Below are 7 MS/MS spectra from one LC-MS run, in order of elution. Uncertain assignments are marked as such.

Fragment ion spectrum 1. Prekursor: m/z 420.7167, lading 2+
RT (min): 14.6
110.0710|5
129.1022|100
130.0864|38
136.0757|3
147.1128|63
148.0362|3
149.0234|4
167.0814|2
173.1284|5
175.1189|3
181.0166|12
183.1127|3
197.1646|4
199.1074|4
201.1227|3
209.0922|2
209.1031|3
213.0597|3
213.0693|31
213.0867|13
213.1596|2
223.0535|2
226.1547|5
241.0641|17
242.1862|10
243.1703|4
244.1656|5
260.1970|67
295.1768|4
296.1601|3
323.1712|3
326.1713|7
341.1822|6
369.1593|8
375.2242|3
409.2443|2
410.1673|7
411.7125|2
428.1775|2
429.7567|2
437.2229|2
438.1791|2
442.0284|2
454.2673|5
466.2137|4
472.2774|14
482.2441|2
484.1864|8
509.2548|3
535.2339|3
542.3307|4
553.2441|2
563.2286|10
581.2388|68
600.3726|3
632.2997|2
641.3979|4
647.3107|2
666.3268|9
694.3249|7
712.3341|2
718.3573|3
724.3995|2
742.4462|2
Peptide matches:
1. C[Pyro-carbamidomethyl]PKPDLK - moderate
Precursor neutral mass: 839.419 Da
Assigned peaks:
mz,ion
129.1022,y1-18
130.0864,y1-17
147.1128,y1
213.0693,a2
213.0867,internal PD
223.0535,b2-18
226.1547,internal PK
241.0641,b2
242.1862,y2-18
243.1703,y2-17
260.1970,y2
326.1713,internal PDL
341.1822,internal KPD
369.1593,b3
375.2242,y3
411.7125,parent-18^2
454.2673,y4-18
466.2137,b4
472.2774,y4
553.2441,a5
563.2286,b5-18
581.2388,b5
600.3726,y5
666.3268,a6
694.3249,b6

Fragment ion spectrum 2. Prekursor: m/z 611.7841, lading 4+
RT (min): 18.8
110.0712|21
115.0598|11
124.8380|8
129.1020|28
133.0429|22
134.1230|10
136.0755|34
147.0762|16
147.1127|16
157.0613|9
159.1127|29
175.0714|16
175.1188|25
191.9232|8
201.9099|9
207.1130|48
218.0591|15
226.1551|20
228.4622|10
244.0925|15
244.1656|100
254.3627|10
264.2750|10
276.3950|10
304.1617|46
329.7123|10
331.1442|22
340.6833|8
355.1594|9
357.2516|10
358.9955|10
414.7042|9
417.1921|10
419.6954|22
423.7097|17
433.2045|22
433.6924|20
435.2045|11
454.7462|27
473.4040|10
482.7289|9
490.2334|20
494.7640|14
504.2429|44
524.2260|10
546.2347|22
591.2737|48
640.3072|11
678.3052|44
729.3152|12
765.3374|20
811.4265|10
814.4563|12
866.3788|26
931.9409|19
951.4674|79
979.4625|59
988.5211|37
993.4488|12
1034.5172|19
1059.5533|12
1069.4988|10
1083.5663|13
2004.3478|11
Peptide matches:
1. IGC[Carbamidomethyl]SQPPQIDHGTISSSSSAEER picked at isotope +1 - strong
Molecular formula: C98H159N31O40S
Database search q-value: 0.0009
Precursor neutral mass: 2443.107 Da (M+1 peak)
Order not shown by the fragments: I1-C3, S4-Q5, P6-S16
Assigned peaks:
mz,ion
110.0712,imm H
133.0429,imm C(cam)
175.1188,y1
304.1617,y2
331.1442,b3
433.2045,y3
504.2429,y4
546.2347,b5
591.2737,y5
678.3052,y6
765.3374,y7

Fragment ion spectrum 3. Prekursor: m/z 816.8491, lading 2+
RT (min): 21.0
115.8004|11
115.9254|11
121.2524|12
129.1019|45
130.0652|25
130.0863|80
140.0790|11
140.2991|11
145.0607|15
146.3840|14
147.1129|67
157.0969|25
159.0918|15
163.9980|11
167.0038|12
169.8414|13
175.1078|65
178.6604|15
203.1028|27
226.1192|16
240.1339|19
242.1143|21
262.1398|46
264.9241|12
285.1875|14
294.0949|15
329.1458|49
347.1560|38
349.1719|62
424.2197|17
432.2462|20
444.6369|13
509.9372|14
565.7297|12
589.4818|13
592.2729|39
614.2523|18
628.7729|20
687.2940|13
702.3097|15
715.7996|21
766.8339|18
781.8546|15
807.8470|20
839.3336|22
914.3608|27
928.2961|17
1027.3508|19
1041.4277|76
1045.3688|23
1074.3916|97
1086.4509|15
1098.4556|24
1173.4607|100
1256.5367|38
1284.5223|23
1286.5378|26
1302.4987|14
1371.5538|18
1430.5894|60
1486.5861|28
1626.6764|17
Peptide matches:
1. TTGSIVC[Carbamidomethyl]GQDGWSDK, carrying a sodium ion in place of a proton (+21.982 Da) at an undetermined site - strong
Precursor neutral mass: 1631.684 Da
Assigned peaks:
mz,ion
129.1019,y1-18
130.0863,y1-17
145.0607,internal GS
147.1129,y1
159.0918,imm W
175.1078,a2
203.1028,b2
242.1143,b3-18
262.1398,y2
329.1458,b4-18
347.1560,b4
349.1719,y3
592.2729,y5
687.2940,y12^2
715.7996,y13^2
807.8470,parent-18^2
839.3336,y7-18
914.3608,y8
1041.4277,b10
1074.3916,y9
1098.4556,b11
1173.4607,y10
1256.5367,a12
1284.5223,b12
1286.5378,y11
1371.5538,b13
1430.5894,y13
1486.5861,b14

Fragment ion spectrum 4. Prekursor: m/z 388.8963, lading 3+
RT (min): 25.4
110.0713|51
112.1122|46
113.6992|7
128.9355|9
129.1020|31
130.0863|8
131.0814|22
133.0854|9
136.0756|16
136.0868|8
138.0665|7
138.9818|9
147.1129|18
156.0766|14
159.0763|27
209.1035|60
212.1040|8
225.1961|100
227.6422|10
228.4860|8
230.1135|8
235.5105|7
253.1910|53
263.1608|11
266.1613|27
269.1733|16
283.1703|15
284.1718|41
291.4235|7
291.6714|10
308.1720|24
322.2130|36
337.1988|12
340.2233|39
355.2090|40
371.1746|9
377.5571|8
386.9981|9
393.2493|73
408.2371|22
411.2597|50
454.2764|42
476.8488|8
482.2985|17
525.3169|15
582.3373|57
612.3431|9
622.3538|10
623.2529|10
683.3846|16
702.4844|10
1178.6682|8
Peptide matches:
1. [Delta:H(2)C(2)]-LLSAATGAVAHK - strong
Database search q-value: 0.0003
Precursor neutral mass: 1163.667 Da
Order not shown by the fragments: L1-L2
Assigned peaks:
mz,ion
110.0713,imm H
112.1122,a1
129.1020,y1-18
130.0863,y1-17
131.0814,internal SA-28
147.1129,y1
159.0763,internal SA
209.1035,internal AH
212.1040,internal SAA-18
225.1961,a2
227.6422,y4^2
230.1135,internal SAA
253.1910,b2
263.1608,y5^2
266.1613,y2-18
284.1718,y2
291.6714,y6^2
308.1720,internal VAH
322.2130,b3-18
337.1988,y3-18
340.2233,b3
355.2090,y3
393.2493,b4-18
411.2597,b4
454.2764,y4
482.2985,b5
525.3169,y5
582.3373,y6
622.3538,b7-18
683.3846,y7

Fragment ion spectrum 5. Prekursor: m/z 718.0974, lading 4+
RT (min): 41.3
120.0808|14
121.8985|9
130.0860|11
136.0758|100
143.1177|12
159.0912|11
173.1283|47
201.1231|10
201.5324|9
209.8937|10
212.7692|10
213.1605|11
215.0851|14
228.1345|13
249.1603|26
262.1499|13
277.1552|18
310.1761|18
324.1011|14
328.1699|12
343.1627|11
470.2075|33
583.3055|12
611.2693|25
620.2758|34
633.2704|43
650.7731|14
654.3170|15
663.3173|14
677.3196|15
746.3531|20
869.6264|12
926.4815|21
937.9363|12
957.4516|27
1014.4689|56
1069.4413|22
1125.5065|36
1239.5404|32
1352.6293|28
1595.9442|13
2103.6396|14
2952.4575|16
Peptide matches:
1. SLGPHSC[Carbamidomethyl]SAN[Deamidated]GLGLYLVQGPNLYC[Carbamidomethyl]YK - moderate
Precursor neutral mass: 2868.360 Da
Assigned peaks:
mz,ion
130.0860,y1-17
136.0758,imm Y
173.1283,a2
201.1231,b2
213.1605,internal LV
228.1345,internal VQ
249.1603,internal LY-28
277.1552,internal LY
310.1761,y2
324.1011,internal YC[Carbamidomethyl]
343.1627,internal N[Deamidated]GLG
470.2075,y3
611.2693,b13-18^2
620.2758,b13^2
633.2704,y4
746.3531,y5
957.4516,y7
1014.4689,y8
1069.4413,b11
1125.5065,y9-17
1239.5404,b13
1352.6293,b14

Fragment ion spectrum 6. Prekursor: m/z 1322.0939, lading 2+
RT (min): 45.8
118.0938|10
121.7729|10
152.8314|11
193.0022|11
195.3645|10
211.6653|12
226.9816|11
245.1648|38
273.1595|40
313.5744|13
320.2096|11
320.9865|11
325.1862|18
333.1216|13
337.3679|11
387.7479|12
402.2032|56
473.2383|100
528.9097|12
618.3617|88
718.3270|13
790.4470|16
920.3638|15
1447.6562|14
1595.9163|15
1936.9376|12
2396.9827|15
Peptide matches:
1. [Delta:H(2)C(2)]-VFEAMNSYDLGC[Carbamidomethyl]GPGGGDTAPQVFK - weak
Precursor neutral mass: 2642.173 Da
Assigned peaks:
mz,ion
245.1648,a2
273.1595,b2
325.1862,internal PQV
333.1216,internal MNS
402.2032,b3
473.2383,b4
618.3617,y5
718.3270,b6
790.4470,y7
1447.6562,y15

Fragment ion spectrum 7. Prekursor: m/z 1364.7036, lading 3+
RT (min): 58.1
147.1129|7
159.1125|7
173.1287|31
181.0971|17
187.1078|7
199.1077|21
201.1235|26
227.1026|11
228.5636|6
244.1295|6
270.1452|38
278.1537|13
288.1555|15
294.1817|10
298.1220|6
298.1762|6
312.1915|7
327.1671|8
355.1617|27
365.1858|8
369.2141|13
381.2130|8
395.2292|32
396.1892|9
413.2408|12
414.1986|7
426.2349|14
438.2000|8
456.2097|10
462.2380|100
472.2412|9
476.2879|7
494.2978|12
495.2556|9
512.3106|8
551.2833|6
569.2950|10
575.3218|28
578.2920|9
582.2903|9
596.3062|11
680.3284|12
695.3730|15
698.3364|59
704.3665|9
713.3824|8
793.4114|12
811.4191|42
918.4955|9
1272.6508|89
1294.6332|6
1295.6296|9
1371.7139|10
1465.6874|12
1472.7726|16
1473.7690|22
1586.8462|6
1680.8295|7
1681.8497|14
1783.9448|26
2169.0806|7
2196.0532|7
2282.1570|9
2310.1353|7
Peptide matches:
1. SISVGSTVLDLNTVASNIADSELPTITVPEQTLEIPSMK plus a sodium ion in place of a proton (+21.982 Da), site not determined - weak
Precursor neutral mass: 4091.089 Da
Assigned peaks:
mz,ion
147.1129,y1
159.1125,internal SV-28
173.1287,a2
181.0971,internal PT-18
187.1078,internal SV
199.1077,internal PT
201.1235,b2
227.1026,internal PE
244.1295,internal SVG
270.1452,b3-18
278.1537,y2
288.1555,b3
294.1817,internal LPT-18
298.1762,internal TVP
312.1915,internal LPT
355.1617,internal PEQ
365.1858,y3
369.2141,b4-18
413.2408,internal PTIT
414.1986,internal NIAD
426.2349,b5-18
456.2097,internal PEQT
462.2380,y4
472.2412,internal EQTL
512.3106,internal PTITV
569.2950,internal PEQTL
575.3218,y5
698.3364,internal PEQTLE
704.3665,y6
713.3824,b8-18
918.4955,y8
1272.6508,y11
1371.7139,y12
1472.7726,y13
1473.7690,y13 isotope
1680.8295,b17
1783.9448,y16
2196.0532,b22
2282.1570,y21-17

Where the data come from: Enzyme: trypsin. The mass spectrometer was Q Exactive.